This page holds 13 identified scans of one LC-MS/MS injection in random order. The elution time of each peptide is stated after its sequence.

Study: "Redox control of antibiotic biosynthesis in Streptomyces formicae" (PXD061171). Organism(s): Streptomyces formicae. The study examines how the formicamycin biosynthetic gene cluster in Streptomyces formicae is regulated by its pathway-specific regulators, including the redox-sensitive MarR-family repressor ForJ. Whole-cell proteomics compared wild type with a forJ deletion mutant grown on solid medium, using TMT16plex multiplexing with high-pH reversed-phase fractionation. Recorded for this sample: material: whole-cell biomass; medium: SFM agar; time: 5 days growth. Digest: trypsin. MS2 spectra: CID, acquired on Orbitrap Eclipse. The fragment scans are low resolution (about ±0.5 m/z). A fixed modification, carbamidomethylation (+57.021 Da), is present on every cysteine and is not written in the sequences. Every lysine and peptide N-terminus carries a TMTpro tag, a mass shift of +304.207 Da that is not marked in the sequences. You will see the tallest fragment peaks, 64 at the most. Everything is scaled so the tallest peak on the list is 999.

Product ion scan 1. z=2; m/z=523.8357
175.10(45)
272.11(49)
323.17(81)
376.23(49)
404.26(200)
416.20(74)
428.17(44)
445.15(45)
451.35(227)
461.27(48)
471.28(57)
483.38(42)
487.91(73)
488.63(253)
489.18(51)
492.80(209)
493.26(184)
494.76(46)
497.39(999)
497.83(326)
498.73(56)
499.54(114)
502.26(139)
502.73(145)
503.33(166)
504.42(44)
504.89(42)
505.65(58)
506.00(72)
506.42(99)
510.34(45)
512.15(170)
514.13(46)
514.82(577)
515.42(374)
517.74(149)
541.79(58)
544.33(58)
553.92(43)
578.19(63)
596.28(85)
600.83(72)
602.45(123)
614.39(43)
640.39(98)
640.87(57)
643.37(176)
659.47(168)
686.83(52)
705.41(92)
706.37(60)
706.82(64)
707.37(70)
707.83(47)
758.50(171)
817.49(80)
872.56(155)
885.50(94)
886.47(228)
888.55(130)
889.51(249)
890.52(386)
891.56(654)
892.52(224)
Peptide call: VVVGVNR
Reliability: near certain
Not ruled out: n/a
Labelled peaks: y1 (175.10), y4 (445.15), y5 (544.33), y6 (643.37), b1 (404.26), b2 (503.33), b3 (602.45), b4 (659.47), b5 (758.50), b6 (872.56), y2-NH3 (272.11), y4-NH3 (428.17), a1 (376.23), prec-H2O++ (514.82), b2 13C (504.42)
Eluted at 52.1 min

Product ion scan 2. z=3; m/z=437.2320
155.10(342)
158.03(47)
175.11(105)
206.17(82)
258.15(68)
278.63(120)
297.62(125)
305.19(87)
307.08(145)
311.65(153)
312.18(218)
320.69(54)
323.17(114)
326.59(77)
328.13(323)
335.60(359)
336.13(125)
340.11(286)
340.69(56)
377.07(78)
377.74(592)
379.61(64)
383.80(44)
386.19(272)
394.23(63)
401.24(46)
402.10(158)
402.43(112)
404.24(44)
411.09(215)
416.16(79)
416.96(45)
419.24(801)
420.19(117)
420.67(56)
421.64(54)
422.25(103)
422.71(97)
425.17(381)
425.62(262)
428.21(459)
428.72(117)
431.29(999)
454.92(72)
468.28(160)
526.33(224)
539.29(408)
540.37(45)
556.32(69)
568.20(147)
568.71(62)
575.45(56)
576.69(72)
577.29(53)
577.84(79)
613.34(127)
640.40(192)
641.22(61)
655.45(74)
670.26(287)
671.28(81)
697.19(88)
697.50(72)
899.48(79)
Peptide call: YATGSDVHR
Reliability: near certain
Not ruled out: n/a
Labelled peaks: y1 (175.11), y2 (312.18), y3++ (206.17), y4 (526.33), y5 (613.34), y5++ (307.08), y6 (670.26), y6++ (335.60), y7++ (386.19), b1 (468.28), b2 (539.29), b3 (640.40), b4 (697.50), b6 (899.48), b8++ (568.20), y3-NH3 (394.23), b5-H2O++ (383.80), prec-H2O+++ (431.29), b2 13C (540.37), b3 13C (641.22), y6 13C (671.28)
Eluted at 33.3 min

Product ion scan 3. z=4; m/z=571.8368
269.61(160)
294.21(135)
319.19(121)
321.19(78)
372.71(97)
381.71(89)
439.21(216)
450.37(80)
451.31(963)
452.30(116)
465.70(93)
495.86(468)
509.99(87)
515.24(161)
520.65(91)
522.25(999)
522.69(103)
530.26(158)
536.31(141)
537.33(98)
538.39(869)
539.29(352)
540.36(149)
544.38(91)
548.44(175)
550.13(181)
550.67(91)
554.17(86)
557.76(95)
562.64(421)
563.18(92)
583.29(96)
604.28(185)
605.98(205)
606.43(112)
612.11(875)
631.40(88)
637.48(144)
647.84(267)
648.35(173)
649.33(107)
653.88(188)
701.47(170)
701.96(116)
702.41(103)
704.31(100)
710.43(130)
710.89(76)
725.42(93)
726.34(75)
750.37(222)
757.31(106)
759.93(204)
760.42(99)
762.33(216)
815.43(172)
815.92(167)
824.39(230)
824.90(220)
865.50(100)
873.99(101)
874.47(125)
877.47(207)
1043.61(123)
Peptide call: IGSSLDLSQTIVEVSK
Reliability: near certain
Not ruled out: n/a
Labelled peaks: y1 (451.31), y2 (538.39), y3 (637.48), y3++ (319.19), y5 (865.50), y8++ (604.28), y9++ (647.84), b6 (877.47), b7++ (495.86), b10++ (653.88), b11++ (710.43), b12++ (759.93), b13++ (824.39), b14++ (873.99), b3-H2O (544.38), b4-H2O (631.40), y1 13C (452.30)
Eluted at 91.2 min

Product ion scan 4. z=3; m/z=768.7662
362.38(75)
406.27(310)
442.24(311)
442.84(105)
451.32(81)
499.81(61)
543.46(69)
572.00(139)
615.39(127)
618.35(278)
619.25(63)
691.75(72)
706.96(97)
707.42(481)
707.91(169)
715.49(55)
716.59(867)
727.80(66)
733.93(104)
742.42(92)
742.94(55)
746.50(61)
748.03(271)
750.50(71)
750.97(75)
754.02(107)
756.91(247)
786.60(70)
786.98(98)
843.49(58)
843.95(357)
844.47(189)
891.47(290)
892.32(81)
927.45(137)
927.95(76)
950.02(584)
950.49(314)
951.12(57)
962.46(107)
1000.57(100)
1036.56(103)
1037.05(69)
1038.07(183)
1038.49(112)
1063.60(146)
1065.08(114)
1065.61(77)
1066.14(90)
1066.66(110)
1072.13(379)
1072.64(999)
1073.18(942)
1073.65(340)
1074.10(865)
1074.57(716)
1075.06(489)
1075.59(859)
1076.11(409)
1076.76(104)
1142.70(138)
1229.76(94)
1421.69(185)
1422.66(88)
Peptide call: TPDSADALSGSDKK
Reliability: near certain
Not ruled out: n/a
Labelled peaks: y1 (451.32), y3++ (499.81), y4++ (543.46), y5 (1142.70), y5++ (572.00), y6 (1229.76), y6++ (615.39), y8++ (707.42), y11++ (843.95), y13++ (950.02), b1 (406.27), b3 (618.35), b6 (891.47), b7 (962.46), b8 (1075.59), b12 (1421.69), b13++ (927.45), b3 13C (619.25), b6 13C (892.32), b12 13C (1422.66)
Eluted at 53.8 min

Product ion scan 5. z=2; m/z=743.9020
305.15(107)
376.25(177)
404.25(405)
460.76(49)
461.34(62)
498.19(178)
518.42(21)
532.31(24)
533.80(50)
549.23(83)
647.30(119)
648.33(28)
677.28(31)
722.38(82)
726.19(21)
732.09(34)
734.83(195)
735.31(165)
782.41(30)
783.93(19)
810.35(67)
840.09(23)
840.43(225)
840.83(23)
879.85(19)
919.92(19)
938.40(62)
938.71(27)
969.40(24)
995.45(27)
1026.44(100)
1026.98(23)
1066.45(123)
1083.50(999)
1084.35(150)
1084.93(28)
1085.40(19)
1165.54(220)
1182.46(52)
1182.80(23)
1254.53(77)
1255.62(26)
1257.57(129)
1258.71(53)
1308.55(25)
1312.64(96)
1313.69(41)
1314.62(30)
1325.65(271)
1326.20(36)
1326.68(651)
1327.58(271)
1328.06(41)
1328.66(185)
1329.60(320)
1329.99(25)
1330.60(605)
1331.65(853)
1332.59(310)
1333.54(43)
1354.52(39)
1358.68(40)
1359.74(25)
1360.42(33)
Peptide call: VGGEYQGAVFR
Reliability: near certain
Not ruled out: n/a
Labelled peaks: y5 (549.23), y6 (677.28), y7 (840.43), y8 (969.40), y9 (1026.44), y10 (1083.50), b1 (404.25), b2 (461.34), b4 (647.30), b5 (810.35), b6 (938.40), b7 (995.45), b8 (1066.45), b9 (1165.54), b10 (1312.64), y2-NH3 (305.15), y5-NH3 (532.31), a1 (376.25), a5 (782.41), prec-H2O++ (734.83), b4 13C (648.33), y10 13C (1084.35), b10 13C (1313.69)
Eluted at 61.9 min

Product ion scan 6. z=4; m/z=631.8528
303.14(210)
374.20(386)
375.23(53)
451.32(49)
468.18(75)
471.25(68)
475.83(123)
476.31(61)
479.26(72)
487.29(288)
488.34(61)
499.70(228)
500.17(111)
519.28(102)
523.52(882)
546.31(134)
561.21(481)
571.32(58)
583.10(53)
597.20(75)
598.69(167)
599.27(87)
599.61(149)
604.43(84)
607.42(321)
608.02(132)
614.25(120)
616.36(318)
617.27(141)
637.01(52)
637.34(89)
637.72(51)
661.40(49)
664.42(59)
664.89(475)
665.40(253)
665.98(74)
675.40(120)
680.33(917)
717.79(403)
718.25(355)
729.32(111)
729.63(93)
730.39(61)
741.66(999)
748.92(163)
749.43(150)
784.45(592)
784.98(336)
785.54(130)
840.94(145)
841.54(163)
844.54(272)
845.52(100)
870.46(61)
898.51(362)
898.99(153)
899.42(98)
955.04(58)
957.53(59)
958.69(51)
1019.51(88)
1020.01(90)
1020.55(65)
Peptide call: DFKDVDPAALDLELAQR
Reliability: near certain
Not ruled out: n/a
Labelled peaks: y2 (303.14), y3 (374.20), y4 (487.29), y5 (616.36), y6 (729.32), y7 (844.54), y8 (957.53), y8++ (479.26), b5++ (607.42), b6++ (664.89), b8++ (748.92), b9++ (784.45), b10++ (840.94), b11++ (898.51), b12++ (955.04), b13++ (1020.01), y5-NH3 or y11++ (599.27), y3 13C (375.23), y4 13C (488.34), y5 13C (617.27), y7 13C (845.52)
Eluted at 85.0 min

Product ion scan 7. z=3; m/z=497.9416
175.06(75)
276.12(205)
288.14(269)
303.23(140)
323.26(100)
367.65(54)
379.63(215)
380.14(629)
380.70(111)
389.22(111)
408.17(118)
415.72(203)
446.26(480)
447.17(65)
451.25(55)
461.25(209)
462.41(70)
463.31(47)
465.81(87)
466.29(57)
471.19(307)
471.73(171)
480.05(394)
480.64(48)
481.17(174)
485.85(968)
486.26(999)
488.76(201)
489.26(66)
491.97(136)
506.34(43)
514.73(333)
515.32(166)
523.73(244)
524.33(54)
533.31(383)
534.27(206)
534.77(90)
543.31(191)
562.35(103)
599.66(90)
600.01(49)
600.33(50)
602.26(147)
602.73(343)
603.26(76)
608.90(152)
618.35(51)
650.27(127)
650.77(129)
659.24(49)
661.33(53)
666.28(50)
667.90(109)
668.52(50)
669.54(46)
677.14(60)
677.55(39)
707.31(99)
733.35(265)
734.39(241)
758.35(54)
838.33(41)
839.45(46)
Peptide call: GVTDGPQSGITR
Reliability: near certain
Not ruled out: n/a
Labelled peaks: y1 (175.06), y2 (276.12), y3 (389.22), y4 (446.26), y5 (533.31), y6 (661.33), y7 (758.35), y7++ (380.14), y8++ (408.17), y9++ (465.81), b2 (461.25), b3 (562.35), b7++ (480.05), b8++ (523.73), b10++ (608.90), b7-H2O++ (471.19), b8-H2O++ (514.73), b9-H2O++ (543.31), prec-H2O+++ (491.97), y4 13C (447.17), b2 13C (462.41)
Eluted at 44.9 min

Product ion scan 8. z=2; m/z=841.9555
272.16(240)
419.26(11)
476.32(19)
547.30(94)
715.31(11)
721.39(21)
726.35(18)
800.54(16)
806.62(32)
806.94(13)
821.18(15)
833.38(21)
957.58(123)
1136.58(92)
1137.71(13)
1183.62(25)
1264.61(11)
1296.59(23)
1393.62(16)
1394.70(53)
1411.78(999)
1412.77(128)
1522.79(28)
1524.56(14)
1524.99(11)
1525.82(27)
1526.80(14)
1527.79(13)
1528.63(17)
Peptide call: NGAPAELPEIDPR
Reliability: near certain
Not ruled out: n/a
Labelled peaks: y2 (272.16), y10 (1136.58), b1 (419.26), b3 (547.30), b7 (957.58), b9 (1183.62), b10 (1296.59), b11 (1411.78), b11-NH3 (1394.70), y10 13C (1137.71), b11 13C (1412.77)
Eluted at 63.4 min

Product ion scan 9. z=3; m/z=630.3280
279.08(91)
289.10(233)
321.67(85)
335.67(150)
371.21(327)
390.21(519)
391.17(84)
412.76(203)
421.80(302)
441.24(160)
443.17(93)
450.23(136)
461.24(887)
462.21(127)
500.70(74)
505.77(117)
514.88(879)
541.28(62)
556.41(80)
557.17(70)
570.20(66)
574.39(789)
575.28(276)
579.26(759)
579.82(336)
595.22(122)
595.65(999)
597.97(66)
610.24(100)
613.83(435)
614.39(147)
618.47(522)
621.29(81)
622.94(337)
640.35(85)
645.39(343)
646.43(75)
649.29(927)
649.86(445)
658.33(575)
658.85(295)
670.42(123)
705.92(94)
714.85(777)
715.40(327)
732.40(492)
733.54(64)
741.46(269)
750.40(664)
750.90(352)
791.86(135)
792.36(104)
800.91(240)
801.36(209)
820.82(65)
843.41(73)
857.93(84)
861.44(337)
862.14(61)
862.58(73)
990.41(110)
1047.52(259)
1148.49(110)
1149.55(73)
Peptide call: HDLATGEESALATGGR
Reliability: near certain
Not ruled out: n/a
Labelled peaks: y3 (289.10), y4 (390.21), y5 (461.24), y6 (574.39), y7 (645.39), y8 (732.40), y9 (861.44), y10 (990.41), y11 (1047.52), y12 (1148.49), y13++ (610.24), b2++ (279.08), b3 (670.42), b3++ (335.67), b4 (741.46), b4++ (371.21), b5++ (421.80), b6++ (450.23), b7++ (514.88), b8++ (579.26), b9++ (622.94), b10++ (658.33), b11++ (714.85), b12++ (750.40), b13++ (800.91), b15++ (857.93), y5-H2O (443.17), y6-H2O (556.41), y9-H2O (843.41), b8-H2O++ (570.20), b9-H2O++ (613.83), b10-H2O++ (649.29), b11-H2O++ (705.92), b13-H2O++ (791.86), y4 13C (391.17), y5 13C (462.21), y6 13C (575.28), y7 13C (646.43), y8 13C (733.54), y12 13C (1149.55)
Eluted at 49.2 min

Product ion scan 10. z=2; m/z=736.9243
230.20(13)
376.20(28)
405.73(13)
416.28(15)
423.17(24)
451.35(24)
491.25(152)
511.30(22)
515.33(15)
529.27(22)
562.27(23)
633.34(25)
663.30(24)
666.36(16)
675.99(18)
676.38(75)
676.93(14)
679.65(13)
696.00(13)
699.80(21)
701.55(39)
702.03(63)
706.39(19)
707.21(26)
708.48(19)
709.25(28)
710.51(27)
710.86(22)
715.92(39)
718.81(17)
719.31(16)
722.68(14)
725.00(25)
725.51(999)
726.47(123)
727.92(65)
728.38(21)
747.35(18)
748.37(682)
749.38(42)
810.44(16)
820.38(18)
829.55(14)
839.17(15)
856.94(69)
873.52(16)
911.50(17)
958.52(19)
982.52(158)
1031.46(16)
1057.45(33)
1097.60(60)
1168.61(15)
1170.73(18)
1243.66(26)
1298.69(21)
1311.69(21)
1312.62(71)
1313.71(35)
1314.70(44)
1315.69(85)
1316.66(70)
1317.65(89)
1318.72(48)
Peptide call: ADAADPLVLQR
Reliability: near certain
Not ruled out: n/a
Labelled peaks: y3 (416.28), y4 (515.33), y6 (725.51), y9 (982.52), y10 (1097.60), b1 (376.20), b2 (491.25), b3 (562.27), b4 (633.34), b5 (748.37), b7 (958.52), b8 (1057.45), b10 (1298.69), prec-H2O++ (727.92), y6 13C (726.47), b5 13C (749.38)
Eluted at 64.7 min

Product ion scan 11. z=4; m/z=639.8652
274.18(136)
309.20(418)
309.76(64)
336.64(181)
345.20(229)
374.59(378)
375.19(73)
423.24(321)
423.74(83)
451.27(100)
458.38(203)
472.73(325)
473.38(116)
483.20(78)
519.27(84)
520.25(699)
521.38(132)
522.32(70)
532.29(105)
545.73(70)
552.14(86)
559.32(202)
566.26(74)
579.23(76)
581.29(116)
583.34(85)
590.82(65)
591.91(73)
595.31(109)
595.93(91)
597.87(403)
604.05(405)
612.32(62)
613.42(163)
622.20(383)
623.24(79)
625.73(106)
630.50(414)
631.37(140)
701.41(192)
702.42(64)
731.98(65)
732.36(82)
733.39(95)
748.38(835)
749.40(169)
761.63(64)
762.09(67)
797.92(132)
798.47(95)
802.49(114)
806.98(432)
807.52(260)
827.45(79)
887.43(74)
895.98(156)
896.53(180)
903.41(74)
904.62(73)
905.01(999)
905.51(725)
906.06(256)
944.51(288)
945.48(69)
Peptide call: TGGPMPVPLESLVATTAATLAVR
Reliability: near certain
Not ruled out: n/a
Labelled peaks: y2 (274.18), y3 (345.20), y4 (458.38), y5 (559.32), y6 (630.50), y7 (701.41), y8 (802.49), y9 (903.41), y16++ (806.98), y18++ (905.01), b3 (520.25), b5 (748.38), b7 (944.51), y6-H2O (612.32), b12-H2O++ (733.39), b3 13C (521.38), y6 13C (631.37), y7 13C (702.42), b5 13C (749.40), b7 13C (945.48)
Eluted at 111.6 min

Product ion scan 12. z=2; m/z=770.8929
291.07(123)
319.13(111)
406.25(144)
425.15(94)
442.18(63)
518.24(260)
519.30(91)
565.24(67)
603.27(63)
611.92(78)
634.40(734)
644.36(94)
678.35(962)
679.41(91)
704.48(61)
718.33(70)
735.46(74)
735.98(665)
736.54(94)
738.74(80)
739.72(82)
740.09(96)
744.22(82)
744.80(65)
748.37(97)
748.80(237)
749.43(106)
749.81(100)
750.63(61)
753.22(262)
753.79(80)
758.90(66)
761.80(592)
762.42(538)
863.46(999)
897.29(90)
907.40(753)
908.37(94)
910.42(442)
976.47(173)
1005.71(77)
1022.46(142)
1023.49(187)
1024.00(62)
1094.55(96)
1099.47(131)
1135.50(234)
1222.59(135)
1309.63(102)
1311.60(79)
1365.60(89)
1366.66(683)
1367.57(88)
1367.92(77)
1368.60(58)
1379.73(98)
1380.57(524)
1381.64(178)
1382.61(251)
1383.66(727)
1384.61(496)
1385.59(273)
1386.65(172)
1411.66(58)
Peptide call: TIDNDISSTDR
Reliability: near certain
Not ruled out: n/a
Labelled peaks: y5 (565.24), y6 (678.35), y8 (907.40), y9 (1022.46), y10 (1135.50), b1 (406.25), b2 (519.30), b3 (634.40), b4 (748.37), b5 (863.46), b6 (976.47), b10 (1366.66), prec-H2O++ (761.80), y6 13C (679.41), y8 13C (908.37), b10 13C (1367.57)
Eluted at 46.6 min

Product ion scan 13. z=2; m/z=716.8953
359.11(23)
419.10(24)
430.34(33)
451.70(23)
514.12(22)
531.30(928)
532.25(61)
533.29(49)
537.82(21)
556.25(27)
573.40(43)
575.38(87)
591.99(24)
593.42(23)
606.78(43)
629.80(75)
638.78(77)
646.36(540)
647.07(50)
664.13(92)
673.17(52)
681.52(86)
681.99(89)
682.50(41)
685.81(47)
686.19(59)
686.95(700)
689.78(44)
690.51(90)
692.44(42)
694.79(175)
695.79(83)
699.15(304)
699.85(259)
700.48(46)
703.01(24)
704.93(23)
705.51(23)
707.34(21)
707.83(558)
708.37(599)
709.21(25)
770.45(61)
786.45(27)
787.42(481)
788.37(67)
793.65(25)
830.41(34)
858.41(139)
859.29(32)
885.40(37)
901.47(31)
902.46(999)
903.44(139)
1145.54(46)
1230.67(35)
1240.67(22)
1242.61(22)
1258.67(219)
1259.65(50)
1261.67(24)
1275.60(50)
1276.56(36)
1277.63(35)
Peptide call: NRPDDTAALR
Reliability: near certain
Not ruled out: n/a
Labelled peaks: y3 (359.11), y4 (430.34), y5 (531.30), y6 (646.36), y8 (858.41), b2 (575.38), b4 (787.42), b5 (902.46), b8 (1145.54), b9 (1258.67), b4-NH3 (770.45), b5-NH3 (885.40), b9-H2O (1240.67), a9 (1230.67), prec-H2O++ (708.37), y5 13C (532.25), b4 13C (788.37), y8 13C (859.29), b5 13C (903.44), b9 13C (1259.65)
Eluted at 35.1 min